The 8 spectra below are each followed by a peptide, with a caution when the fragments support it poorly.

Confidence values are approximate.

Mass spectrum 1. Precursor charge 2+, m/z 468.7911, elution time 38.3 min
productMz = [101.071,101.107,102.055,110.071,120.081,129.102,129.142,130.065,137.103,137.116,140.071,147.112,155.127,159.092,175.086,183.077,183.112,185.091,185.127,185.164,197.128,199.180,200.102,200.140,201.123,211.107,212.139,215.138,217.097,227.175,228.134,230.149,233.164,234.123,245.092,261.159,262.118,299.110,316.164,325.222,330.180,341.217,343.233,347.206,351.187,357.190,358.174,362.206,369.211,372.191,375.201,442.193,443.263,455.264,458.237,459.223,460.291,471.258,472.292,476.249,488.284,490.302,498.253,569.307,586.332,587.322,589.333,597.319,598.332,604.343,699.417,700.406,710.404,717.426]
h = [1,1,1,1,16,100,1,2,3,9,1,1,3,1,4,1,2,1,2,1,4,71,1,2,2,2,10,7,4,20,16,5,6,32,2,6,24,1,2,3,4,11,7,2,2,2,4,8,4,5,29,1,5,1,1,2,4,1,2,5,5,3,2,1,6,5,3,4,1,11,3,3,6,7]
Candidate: LLLVEPSR[Label:13C(6)15N(4)], probability 70%; alternatively another sequence or form, probability 30%
Matched peaks:
y1 +R[Label:13C(6)15N(4)] 185.127
y3 +PS 369.211
y4 +E 498.253
y5 +V 597.319
y6 +L 710.404
b2 +LL 227.175
a2 199.180
immonium E 102.055

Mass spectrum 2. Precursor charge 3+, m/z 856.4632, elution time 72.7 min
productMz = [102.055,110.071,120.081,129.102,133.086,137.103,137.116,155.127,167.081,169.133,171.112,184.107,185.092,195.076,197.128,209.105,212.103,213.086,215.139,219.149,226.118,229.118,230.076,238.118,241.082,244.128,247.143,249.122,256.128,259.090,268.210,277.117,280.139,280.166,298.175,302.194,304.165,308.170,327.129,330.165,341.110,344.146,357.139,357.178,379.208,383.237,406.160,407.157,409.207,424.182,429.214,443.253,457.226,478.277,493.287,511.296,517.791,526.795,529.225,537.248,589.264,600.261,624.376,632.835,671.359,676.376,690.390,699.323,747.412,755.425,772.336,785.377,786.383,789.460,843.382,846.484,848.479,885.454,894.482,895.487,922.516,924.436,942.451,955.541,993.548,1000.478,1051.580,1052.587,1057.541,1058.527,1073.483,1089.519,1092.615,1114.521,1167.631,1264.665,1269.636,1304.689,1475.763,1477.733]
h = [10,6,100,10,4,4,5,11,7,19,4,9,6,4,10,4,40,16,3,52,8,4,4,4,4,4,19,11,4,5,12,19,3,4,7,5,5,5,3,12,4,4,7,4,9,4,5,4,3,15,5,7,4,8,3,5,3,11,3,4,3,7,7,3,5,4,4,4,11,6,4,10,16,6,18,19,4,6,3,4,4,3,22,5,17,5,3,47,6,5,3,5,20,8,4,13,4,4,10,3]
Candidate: VFGPTIVAHAVPNPDPVTMLQDIK[Label:13C(6)15N(2)], probability 99%
Chemical formula: C111[13C]6H187N27[15N]2O33S | Backbone bonds with an ion: 15 of 23
Matched peaks:
y1 +K[Label:13C(6)15N(2)] 155.127
y2 +I 268.210
y3 +D 383.237
y4 +Q 511.296
y5 +L 624.376
y6 +M 755.425
y8 +VT 955.541
y8 2+ 478.277
y9 +P 1052.587
y9 2+ 526.795
y10 +D 1167.631
y11 +P 1264.665
y11 2+ 632.835
y13 +PN 1475.763
b2 +VF 247.143
b3 +G 304.165
b9 922.516
b10 +A 993.548
b11 +V 1092.615
y1-H2O 137.116
y4-H2O 493.287
y9-H2O 2+ 517.791
a2 219.149
VP-CO internal 169.133
VA internal 171.112
PN-CO internal 184.107
PD-CO internal 185.092
VP internal 197.128
AH internal 209.105
PN internal 212.103
PD internal 213.086
TI internal 215.139
DI internal 229.118
GPT-H2O internal 238.118
GPT internal 256.128
AHA internal 280.139
PVT-H2O internal 280.166
PVT internal 298.175
VAH internal 308.170
NPD internal 327.129
LQD internal 357.178
VAHA internal 379.208
PDPV internal 409.207
PNPD internal 424.182
PVTM internal 429.214
immonium H 110.071
immonium F 120.081

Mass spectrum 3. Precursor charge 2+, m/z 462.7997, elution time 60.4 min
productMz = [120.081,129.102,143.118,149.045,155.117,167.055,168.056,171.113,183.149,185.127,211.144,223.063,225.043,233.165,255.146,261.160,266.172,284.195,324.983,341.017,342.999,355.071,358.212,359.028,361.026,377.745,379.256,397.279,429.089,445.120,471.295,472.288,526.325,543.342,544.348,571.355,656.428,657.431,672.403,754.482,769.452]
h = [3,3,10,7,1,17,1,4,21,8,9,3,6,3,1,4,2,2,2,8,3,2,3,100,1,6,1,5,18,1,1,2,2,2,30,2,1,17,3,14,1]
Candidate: VAPLFLVR[Label:13C(6)15N(4)], probability 99%
Chemical formula: C39[13C]6H75N7[15N]4O9 | Backbone bonds with an ion: 6 of 7
Matched peaks:
y1 +R[Label:13C(6)15N(4)] 185.127
y2 +V 284.195
y3 +L 397.279
y4 +F 544.348
y5 +L 657.431
y6 +P 754.482
y6 2+ 377.745
b2 +VA 171.113
a2 143.118
PLF internal 358.212
PLFL internal 471.295
immonium F 120.081

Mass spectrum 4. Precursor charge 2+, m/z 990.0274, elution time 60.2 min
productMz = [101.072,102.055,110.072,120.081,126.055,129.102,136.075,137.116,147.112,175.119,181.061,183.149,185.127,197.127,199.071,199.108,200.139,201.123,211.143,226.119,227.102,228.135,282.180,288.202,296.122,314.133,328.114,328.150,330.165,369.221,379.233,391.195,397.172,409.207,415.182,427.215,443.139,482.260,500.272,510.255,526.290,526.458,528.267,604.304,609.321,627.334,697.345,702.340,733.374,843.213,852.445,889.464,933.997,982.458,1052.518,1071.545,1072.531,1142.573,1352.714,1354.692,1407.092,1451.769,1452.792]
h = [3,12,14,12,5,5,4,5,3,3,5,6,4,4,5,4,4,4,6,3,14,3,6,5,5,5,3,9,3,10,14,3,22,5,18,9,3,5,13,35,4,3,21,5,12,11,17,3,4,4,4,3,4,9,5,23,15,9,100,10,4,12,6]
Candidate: no confident match

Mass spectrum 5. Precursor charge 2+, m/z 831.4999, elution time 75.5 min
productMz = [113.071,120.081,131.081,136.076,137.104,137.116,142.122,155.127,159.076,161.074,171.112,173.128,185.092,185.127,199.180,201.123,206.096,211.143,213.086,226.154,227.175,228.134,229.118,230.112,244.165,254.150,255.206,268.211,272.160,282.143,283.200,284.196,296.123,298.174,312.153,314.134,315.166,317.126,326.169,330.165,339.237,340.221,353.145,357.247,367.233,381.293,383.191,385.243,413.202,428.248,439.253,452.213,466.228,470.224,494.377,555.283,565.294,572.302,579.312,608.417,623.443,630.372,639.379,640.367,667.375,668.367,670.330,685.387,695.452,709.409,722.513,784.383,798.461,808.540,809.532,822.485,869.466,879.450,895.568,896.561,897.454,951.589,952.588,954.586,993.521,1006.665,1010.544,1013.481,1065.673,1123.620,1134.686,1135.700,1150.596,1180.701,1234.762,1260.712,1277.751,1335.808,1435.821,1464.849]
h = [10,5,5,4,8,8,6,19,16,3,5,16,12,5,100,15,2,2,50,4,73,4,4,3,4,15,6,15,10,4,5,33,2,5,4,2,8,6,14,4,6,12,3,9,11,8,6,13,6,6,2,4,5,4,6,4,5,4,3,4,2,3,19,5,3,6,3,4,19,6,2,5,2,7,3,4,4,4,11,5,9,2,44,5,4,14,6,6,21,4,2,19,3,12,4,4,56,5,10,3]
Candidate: LLGTPDIGSISNLLIK[Label:13C(6)15N(2)], probability 99%
Chemical formula: C69[13C]6H132N16[15N]2O23 | Backbone bonds with an ion: 14 of 15
Matched peaks:
y1 +K[Label:13C(6)15N(2)] 155.127
y2 +I 268.211
y3 +L 381.293
y4 +L 494.377
y5 +N 608.417
y6 +S 695.452
y7 +I 808.540
y8 +S 895.568
y9 +G 952.588
y10 +I 1065.673
y11 +D 1180.701
y12 +P 1277.751
y12 2+ 639.379
y14 +GT 1435.821
b2 +LL 227.175
b3 +G 284.196
b4 +T 385.243
y1-H2O 137.116
y12-H2O 2+ 630.372
y14-H2O 2+ 709.409
b4-H2O 367.233
b6-H2O 579.312
a2 199.180
a4 357.247
p-H2O 2+ 822.485
GT-CO internal 131.081
GT internal 159.076
LG internal 171.112
SI-CO internal 173.128
PD-CO internal 185.092
SI internal 201.123
PD internal 213.086
NL internal 228.134
DI internal 229.118
LGT-H2O internal 254.150
LGT internal 272.160
TPD-H2O internal 296.123
TPD internal 314.134
ISN internal 315.166
PDI internal 326.169
PDIG internal 383.191
ISNL internal 428.248
PDIGS internal 470.224

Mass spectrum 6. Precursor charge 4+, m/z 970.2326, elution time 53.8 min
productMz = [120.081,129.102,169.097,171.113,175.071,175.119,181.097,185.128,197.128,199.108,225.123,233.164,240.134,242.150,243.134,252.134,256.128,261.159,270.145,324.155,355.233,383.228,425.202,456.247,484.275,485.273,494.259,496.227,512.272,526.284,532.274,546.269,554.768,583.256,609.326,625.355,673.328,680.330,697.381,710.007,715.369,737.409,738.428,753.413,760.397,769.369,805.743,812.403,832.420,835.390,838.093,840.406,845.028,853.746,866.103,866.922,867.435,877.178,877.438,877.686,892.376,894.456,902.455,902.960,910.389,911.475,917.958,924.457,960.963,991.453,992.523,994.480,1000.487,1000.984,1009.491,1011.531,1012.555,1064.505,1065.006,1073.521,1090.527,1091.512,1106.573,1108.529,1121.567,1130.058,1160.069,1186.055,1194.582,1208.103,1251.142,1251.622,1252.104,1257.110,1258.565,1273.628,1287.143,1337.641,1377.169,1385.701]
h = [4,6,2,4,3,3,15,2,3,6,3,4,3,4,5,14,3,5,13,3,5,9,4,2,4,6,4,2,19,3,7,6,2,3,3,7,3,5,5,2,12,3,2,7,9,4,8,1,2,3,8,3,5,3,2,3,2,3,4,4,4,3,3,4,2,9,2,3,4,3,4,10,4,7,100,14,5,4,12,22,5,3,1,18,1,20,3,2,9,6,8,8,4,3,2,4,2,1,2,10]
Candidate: SSVKT[Phospho]PETVVPTALELQPSTSTDRPVTSEPTSQATR, probability 60%; alternatively S[Phospho]SVKTPETVVPTALELQPSTSTDRPVTSEPTSQATR, probability 10%; alternatively SS[Phospho]VKTPETVVPTALELQPSTSTDRPVTSEPTSQATR, probability 10%; alternatively another sequence or form, probability 20%
The site of the modification is ambiguous.
Matched peaks, taking the likeliest candidate:
y1 +R 175.119
y7 760.397
y12 1273.628
y13 2+ +R 715.369
y16 2+ +STD 866.922
y18 2+ +ST 960.963
y19 2+ +P 1009.491
y19 3+ 673.328
y21 2+ +LQ 1130.058
y22 2+ +E 1194.582
y23 2+ +L 1251.142
y26 2+ +PTA 1385.701
b2 +SS 175.071
b5 +VKT[Phospho] 583.256
b8 +PET 910.389
b10 +VV 1108.529
b10 2+ 554.768
b20 2+ 1073.521
y19-H2O 2+ 1000.487
y19-NH3 2+ 1000.984
y20-H2O 2+ 1064.505
y21-NH3 2+ 1121.567
y22-NH3 2+ 1186.055
y26-NH3 2+ 1377.169
b3-H2O 256.128
b5-H3PO4 485.273
b8-H3PO4 812.403
b8-H2O 892.376
b9-H3PO4 911.475
b9-H2O 991.453
b9-H3PO4 2+ 456.247
b9-H2O 2+ 496.227
b10-H2O 1090.527
b10-NH3 1091.512
b13-H2O 2+ 680.330
b20-NH3 2+ 1065.006
PT-CO internal 171.113
PT-H2O internal 181.097
AL internal 185.128
VP internal 197.128
PT internal 199.108
LE-H2O internal 225.123
LQ internal 242.150
LE internal 243.134
PTA-H2O internal 252.134
PTA internal 270.145
PTAL internal 383.228
LELQ internal 484.275
PTALE internal 512.272
PETVV internal 526.284
PTALEL internal 625.355

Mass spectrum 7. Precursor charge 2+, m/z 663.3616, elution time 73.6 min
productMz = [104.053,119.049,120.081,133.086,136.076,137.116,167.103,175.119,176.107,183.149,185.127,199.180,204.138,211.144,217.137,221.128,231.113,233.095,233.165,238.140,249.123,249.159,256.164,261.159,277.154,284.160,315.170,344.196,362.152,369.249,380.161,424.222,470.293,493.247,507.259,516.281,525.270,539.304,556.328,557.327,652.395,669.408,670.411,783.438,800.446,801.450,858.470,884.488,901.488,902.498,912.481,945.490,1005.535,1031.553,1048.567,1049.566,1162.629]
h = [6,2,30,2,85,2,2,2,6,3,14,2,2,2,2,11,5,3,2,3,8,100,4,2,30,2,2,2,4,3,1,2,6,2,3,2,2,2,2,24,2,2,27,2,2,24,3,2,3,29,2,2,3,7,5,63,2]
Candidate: YIFTMLSTLAR[Label:13C(6)15N(4)], probability 99%
Chemical formula: C55[13C]6H98N10[15N]4O16S | Backbone bonds with an ion: 9 of 10
Matched peaks:
y1 +R[Label:13C(6)15N(4)] 185.127
y2 +A 256.164
y3 +L 369.249
y4 +T 470.293
y5 +S 557.327
y6 +L 670.411
y7 +M 801.450
y8 +T 902.498
y9 +F 1049.566
b2 +YI 277.154
b3 +F 424.222
b4 +T 525.270
y6-H2O 652.395
y7-H2O 783.438
y8-H2O 884.488
y9-H2O 1031.553
y9-H2O 2+ 516.281
b4-H2O 507.259
a2 249.159
FT-CO internal 221.128
FT-H2O internal 231.113
TM internal 233.095
IF-CO internal 233.165
FT internal 249.123
IF internal 261.159
FTM-H2O internal 362.152
FTM internal 380.161
IFTM internal 493.247
immonium M 104.053
immonium F 120.081
immonium Y 136.076

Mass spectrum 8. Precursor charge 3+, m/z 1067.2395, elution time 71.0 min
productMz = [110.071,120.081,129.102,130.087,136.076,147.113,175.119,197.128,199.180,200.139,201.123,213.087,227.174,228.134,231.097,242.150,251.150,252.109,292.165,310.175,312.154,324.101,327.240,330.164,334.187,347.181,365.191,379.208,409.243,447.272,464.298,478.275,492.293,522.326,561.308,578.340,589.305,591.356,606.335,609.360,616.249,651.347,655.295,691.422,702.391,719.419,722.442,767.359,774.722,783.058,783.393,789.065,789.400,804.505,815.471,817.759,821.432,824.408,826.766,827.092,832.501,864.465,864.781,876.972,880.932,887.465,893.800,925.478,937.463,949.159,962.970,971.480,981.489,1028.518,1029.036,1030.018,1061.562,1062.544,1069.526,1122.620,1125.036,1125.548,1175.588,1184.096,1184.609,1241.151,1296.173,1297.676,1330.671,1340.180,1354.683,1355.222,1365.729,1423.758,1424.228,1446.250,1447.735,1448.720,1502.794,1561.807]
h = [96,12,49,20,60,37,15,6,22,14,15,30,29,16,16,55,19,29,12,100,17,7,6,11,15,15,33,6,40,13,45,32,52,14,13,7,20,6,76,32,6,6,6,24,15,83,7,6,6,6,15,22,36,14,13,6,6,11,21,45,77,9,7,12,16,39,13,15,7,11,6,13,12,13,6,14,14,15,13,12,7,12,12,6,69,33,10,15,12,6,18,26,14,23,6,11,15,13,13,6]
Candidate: AGLLHNILPSQSTDLHH[Carbamidomethyl]SVGTELLSLVYK, probability 45%; alternatively AGLLHNILPSQSTDLHHSVGTE[Carbamidomethyl]LLSLVYK, probability 15%; alternatively AGLLHNILPSQSTDLH[Carbamidomethyl]HSVGTELLSLVYK, probability 10%; alternatively another sequence or form, probability 30%
The site of the modification is ambiguous.
Matched peaks, taking the likeliest candidate:
y1 +K 147.113
y2 +Y 310.175
y3 +V 409.243
y4 +L 522.326
y5 +S 609.360
y6 +L 722.442
y15 2+ 876.972
y21 2+ 1184.609
y22 2+ +L 1241.151
y23 2+ +I 1297.676
b3 +AGL 242.150
b5 +LH 492.293
b6 +N 606.335
b7 +I 719.419
b8 +L 832.501
b14 1447.735
b24 2+ 1296.173
y1-H2O 129.102
y1-NH3 130.087
y2-H2O 292.165
y5-H2O 591.356
y21-H2O 2+ 1175.588
b6-NH3 589.305
b7-NH3 702.391
b8-NH3 815.471
b18-NH3 2+ 981.489
a5 464.298
a6 578.340
a7 691.422
a8 804.505
p-NH3 3+ 1061.562
LL-CO internal 199.180
NI-CO internal 200.139
LS internal 201.123
TE-H2O internal 213.087
LL internal 227.174
NI internal 228.134
TE internal 231.097
LH internal 251.150
HN internal 252.109
TDL-H2O internal 312.154
TDL internal 330.164
LHN internal 365.191
LLHN internal 478.275
immonium H 110.071
immonium Y 136.076

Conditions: Source species: Homo sapiens. The sample: strain: HEK293T; material: nuclear extract pull-down; extract: mononucleosome pull-down, in-gel digest; bait: H2AK119ub1 mononucleosome and unmodified H2A mononucleosome mixed. For digestion, trypsin was used. Which instrument and fragmentation? Q Exactive and HCD.